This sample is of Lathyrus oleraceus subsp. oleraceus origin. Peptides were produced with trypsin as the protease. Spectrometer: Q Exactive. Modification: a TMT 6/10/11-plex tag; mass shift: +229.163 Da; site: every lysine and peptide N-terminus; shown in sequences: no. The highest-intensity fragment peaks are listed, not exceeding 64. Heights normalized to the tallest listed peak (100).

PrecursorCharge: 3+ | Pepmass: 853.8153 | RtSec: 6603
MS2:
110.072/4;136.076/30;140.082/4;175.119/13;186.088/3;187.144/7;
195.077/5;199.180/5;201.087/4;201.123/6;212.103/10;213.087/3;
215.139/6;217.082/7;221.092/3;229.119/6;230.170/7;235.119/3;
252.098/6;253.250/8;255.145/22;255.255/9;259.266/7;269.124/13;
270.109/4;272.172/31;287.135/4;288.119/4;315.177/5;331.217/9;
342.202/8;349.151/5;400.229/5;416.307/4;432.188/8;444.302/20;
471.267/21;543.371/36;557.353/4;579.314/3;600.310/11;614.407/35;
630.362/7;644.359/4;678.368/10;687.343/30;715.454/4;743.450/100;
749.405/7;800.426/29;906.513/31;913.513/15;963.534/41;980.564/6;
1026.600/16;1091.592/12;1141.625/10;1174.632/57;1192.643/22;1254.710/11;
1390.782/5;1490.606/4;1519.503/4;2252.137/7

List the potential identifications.
1) TIVAEYGQTILDLLLSEAQPR - 0.99

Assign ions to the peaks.
- b5, 743.450
- b9-H2O, 1174.632
- b7, 963.534
- b3, 543.371
- b4, 614.407
- b6, 906.513
- y2, 272.172
- y6, 687.343
- imm Y, 136.076
- y7, 800.426
- b9, 1192.643
- y2-NH3, 255.145
- y4, 471.267
- b2, 444.302
- y9, 1026.600
- y8, 913.513
- y1, 175.119
- internal GQT-H2O, 269.124
- b8, 1091.592
- y5, 600.310
- y11, 1254.710
- y10, 1141.625
- b1, 331.217
- internal ILD, 342.202
- whole tag, 230.170
- internal TI-CO, 187.144
- internal SE, 217.082
- internal TI, 215.139
- internal LD, 229.119
- internal LS, 201.123
- y3, 400.229
- internal YGQ, 349.151
- internal AE, 201.087
- internal GQT, 287.135
- a2, 416.307
- internal SEA, 288.119
- a5, 715.454
- internal SEA-H2O, 270.109
- internal GQ, 186.088
- internal YG, 221.092

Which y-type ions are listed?
y1, y2, y3, y4, y5, y6, y7, y8, y9, y10 and y11.

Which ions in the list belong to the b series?
b1, b2, b3, b4, b5, b6, b7, b8 and b9.